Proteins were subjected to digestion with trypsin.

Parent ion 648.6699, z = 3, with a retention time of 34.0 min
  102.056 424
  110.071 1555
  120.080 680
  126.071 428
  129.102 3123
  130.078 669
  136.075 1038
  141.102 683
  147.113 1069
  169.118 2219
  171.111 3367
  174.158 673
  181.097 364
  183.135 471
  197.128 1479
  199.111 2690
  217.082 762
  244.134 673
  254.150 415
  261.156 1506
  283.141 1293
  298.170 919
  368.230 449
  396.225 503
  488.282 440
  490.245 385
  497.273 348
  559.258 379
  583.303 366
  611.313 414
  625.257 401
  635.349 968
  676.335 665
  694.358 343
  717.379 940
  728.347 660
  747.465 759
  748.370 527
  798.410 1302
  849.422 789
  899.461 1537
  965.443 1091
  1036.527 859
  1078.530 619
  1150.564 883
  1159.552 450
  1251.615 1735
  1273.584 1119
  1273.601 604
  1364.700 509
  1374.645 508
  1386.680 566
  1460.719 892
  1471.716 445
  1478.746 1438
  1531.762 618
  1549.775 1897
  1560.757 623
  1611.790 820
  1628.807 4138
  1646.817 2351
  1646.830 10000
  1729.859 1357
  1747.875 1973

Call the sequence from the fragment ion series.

Neutral mass 1942.988 Da (precursor m/z 648.6699, 3+).

y series, read from the C-terminus, beginning at water plus a proton (19.018):
y1 147.113: +128.095 = K
y2 261.156: +114.043 = N
y4 488.282: +227.126 = tentatively A + R, or L/I + N, or Q + V, order unknown
y5 635.349: +147.067 = F
y6 798.410: +163.061 = Y
y7 899.461: +101.051 = T
y8 1036.527: +137.066 = H
y9 1150.564: +114.037 = N
y10 1251.615: +101.051 = T
y11 1364.700: +113.085 = L/I
y12 1478.746: +114.046 = N
y13 1549.775: +71.029 = A
y14 1646.830: +97.055 = P
y15 1747.875: +101.045 = T
MH+ - last y ion: 196.12 = tentatively P + V, order unknown

These steps get as far as [gap 196.12]TPANLTNHTYF[gap 227.126]NK, leaving the gaps open. Each L may be isoleucine.

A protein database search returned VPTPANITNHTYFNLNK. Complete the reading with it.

196.12: VP, 196.121 by calculation
227.126: NL, 227.127 by calculation
Its calculated mass is 1942.990 Da, and the precursor gives 1942.988.

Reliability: 0.99
Explained peaks:
110.071  imm H
120.080  imm F
129.102  y1-H2O
136.075  imm Y
147.113  y1
197.128  b2
261.156  y2
283.141  internal-PAN
396.225  internal-PANI
488.282  y4
497.273  internal-PANIT
611.313  internal-PANITN
635.349  y5
798.410  y6
899.461  y7
1036.527  y8
1150.564  y9
1251.615  y10
1364.700  y11
1460.719  y12-H2O
1478.746  y12
1531.762  y13-H2O
1549.775  y13
1628.807  y14-H2O
1646.830  y14
1729.859  y15-H2O
1747.875  y15